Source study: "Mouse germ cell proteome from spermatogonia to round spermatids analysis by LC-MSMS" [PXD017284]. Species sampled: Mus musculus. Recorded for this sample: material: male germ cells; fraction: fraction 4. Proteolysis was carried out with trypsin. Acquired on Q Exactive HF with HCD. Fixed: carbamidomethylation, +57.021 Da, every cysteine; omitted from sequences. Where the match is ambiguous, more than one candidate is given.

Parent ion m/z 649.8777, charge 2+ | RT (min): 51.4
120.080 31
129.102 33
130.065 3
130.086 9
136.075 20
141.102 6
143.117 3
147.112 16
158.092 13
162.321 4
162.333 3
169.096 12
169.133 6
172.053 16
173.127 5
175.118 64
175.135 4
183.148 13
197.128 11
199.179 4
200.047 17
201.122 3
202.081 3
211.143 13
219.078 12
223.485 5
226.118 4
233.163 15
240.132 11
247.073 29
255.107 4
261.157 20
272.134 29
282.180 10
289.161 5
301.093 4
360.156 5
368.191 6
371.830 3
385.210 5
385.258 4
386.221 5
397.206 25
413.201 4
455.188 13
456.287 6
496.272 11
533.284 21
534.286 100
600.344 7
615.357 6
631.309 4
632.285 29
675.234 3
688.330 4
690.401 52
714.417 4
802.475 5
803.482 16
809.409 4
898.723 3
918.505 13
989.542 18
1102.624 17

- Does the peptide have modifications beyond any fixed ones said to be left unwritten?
  No, none to report.

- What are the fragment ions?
  175.118 y1, 690.401 y6, 397.206 internal PLAD, 989.542 y9, 1102.624 y10, 803.482 y7, 158.092 y1-NH3, 918.505 y8, 496.272 b5, 197.128 b2, 282.180 internal PLA, 600.344 y11²⁺, 169.133 a2, 456.287 y4, 385.258 y3

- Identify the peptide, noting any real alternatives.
  VPLADIPHAPIR
Est. probability: 99%

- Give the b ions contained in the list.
  b2 and b5.

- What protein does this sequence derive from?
  Dual specificity protein phosphatase 14 (Dusp14, Q9JLY7), residues 76 to 87.

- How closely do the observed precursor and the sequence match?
  Theoretical m/z = 649.8826, thus error = -7.5 ppm.

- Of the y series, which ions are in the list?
  y1, y3, y4, y6, y7, y8, y9, y10 and y11.